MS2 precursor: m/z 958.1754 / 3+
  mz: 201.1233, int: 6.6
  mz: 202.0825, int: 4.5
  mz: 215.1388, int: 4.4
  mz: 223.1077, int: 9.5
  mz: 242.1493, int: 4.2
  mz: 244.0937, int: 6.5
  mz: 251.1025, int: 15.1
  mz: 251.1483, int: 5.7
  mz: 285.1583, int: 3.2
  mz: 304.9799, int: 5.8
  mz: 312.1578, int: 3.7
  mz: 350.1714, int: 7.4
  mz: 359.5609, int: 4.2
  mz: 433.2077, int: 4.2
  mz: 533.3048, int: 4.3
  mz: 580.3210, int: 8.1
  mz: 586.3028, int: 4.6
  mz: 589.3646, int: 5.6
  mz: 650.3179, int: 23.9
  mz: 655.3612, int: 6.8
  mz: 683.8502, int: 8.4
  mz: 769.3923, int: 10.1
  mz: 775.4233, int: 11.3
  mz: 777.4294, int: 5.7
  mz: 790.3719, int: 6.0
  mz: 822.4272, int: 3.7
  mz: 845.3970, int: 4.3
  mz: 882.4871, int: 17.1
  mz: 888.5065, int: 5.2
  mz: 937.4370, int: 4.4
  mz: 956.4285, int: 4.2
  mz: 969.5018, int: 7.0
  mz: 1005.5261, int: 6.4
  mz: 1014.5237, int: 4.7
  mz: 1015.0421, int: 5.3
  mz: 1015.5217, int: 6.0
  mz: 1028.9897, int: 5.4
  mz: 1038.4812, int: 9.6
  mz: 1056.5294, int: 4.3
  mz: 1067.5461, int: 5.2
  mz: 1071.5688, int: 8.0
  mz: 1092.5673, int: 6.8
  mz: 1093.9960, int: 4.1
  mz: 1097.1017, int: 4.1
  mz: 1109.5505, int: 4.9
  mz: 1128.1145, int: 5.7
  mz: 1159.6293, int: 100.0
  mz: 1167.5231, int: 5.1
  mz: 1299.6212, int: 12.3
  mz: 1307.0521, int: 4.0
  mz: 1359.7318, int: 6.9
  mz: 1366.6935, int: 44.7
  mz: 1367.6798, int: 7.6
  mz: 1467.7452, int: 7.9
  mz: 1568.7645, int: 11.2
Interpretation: HIQYLNLSSNELTSLPSSIGELSTLR (highly likely)
Calculated monoisotopic mass: 2871.4978 Da; Precursor mass error: +2.3 ppm; Precursor neutral mass: 2871.504 Da
Peak annotations: 589.3646 is y5, 775.4233 is y7, 888.5065 is y8, 1159.6293 is y11, 580.3210 is y11++, 1359.7318 is y13, 1109.5505 is y21++, 251.1483 is b2, 655.3612 is b5, 769.3923 is b6, 882.4871 is b7, 969.5018 is b8, 1056.5294 is b9, 1299.6212 is b11, 650.3179 is b11++, 201.1233 is internal LS, 202.0825 is internal SN, 215.1388 is internal LT, 242.1493 is internal IQ

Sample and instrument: Digested with trypsin. Recorded with HCD fragmentation (instrument: Q Exactive HF-X).